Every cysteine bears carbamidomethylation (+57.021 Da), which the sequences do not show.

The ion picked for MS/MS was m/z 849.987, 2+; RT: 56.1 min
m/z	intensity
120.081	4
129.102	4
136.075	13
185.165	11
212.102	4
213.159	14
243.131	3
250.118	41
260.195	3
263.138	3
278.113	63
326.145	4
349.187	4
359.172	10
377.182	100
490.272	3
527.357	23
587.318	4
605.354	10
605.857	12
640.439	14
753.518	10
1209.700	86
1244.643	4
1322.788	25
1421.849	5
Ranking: {"NYVLPNNMLLGPLLK": "99%"}
PTMs: none
Elemental formula: C79H131N19O20S
Calculated mass: 1697.9538 Da
Share of listed intensity explained: 98%
Backbone bonds with an ion: 8 of 14
From protein: Leucine-rich PPR motif-containing protein, mitochondrial (NEZAVI_LOCUS12361, A0A9P0HKJ4)
Organism: Nezara viridula
Measured neutral mass: 1697.959 Da
Order not fixed by the main ion series: N1-Y2, N6-M8, G11-L13, L14-K15
Interpreted peaks:
y1-H2O	129.102
immonium Y	136.075
int. VL-CO	185.165
int. PN	212.102
int. VL	213.159
a2	250.118
y2	260.195
int. YV	263.138
b2	278.113
int. PNN	326.145
a3	349.187
b3-H2O	359.172
b3	377.182
b4	490.272
y5	527.357
b5	587.318
y11^2	605.354
y11^2 iso1	605.857
y6	640.439
y7	753.518
y11	1209.700
y12	1322.788
y13	1421.849

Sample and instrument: The sample was prepared from Nezara viridula. The proteins were cleaved with trypsin. Instrument of acquisition: Q Exactive Plus.